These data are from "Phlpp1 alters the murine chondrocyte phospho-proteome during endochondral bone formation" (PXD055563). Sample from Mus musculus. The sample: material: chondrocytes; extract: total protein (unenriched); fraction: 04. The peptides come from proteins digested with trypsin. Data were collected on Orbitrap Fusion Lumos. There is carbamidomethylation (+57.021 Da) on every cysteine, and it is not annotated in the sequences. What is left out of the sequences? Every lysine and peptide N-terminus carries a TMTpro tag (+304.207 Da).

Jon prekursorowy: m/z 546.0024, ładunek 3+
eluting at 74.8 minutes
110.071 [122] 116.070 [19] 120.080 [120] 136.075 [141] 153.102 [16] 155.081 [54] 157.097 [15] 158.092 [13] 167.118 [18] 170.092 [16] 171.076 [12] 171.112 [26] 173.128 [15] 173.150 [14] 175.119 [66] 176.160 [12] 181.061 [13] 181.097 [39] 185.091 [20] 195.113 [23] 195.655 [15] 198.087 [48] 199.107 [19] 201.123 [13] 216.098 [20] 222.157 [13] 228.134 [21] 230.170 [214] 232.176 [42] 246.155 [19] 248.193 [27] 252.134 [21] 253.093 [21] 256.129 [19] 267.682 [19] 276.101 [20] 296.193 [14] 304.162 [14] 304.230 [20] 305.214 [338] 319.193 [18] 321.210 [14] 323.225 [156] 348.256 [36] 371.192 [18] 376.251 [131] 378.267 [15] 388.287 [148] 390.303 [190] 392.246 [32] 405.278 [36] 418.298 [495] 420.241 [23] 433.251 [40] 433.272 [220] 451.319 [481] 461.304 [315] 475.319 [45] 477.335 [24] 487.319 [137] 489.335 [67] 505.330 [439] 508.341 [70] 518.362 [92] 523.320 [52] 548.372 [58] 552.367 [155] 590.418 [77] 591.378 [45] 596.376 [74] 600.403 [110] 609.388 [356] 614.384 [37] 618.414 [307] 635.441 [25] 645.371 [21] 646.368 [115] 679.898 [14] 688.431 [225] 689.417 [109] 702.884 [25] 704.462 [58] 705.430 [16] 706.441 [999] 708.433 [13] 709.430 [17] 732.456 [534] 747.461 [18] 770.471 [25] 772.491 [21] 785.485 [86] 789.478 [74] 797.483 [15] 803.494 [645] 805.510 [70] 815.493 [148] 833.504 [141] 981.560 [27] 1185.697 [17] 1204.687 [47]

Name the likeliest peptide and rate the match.
ISLNTPPGTK
P(correct): 99%

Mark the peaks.
155.081 internal-PG, 167.118 internal-PP-CO, 171.112 internal-TP-CO, 173.128 internal-SL-CO, 181.097 internal-TP-H2O, 195.113 internal-PP, 198.087 internal-NT-H2O, 199.107 internal-TP, 201.123 internal-SL, 216.098 internal-NT, 228.134 internal-LN, 252.134 internal-PPG, 256.129 internal-PGT, 267.682 y2-H2O²⁺, 296.193 y3-H2O²⁺, 305.214 tag ion, 390.303 a1, 418.298 b1, 451.319 y1, 477.335 a2, 487.319 b2-H2O, 505.330 b2, 552.367 y2, 590.418 a3, 591.378 y3-H2O, 600.403 b3-H2O, 609.388 y3, 618.414 b3, 688.431 y4-H2O, 689.417 y4-NH3, 704.462 a4, 706.441 y4, 732.456 b4, 785.485 y5-H2O, 803.494 y5, 805.510 a5, 815.493 b5-H2O, 833.504 b5

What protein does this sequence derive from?
Tudor domain-containing protein 3 (Tdrd3, Q91W18), residues 117 to 126.

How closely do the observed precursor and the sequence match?
The calculated m/z equals 546.0024; accordingly, the error equals +0.1 ppm.

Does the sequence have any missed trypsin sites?
Count: 0.